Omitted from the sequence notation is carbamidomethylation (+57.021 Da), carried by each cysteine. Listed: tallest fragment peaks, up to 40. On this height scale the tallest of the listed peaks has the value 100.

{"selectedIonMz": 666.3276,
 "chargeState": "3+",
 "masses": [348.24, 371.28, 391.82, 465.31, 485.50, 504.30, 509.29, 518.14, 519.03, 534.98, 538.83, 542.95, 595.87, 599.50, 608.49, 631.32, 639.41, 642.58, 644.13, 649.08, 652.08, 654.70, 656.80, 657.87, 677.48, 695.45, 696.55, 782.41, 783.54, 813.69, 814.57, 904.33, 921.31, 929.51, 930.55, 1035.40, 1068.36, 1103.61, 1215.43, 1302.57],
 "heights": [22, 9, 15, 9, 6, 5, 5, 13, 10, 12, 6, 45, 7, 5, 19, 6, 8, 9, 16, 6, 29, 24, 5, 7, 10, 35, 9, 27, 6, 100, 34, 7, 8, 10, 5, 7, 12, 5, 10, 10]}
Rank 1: none found
Precursor neutral mass: 1995.961 Da

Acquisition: The sample comes from Homo sapiens. Sample conditions: strain: BT474; material: isolated integrin-associated adhesion complexes. What were the spectra measured on? LTQ FT. Expect fragment mass errors of up to 0.5 m/z.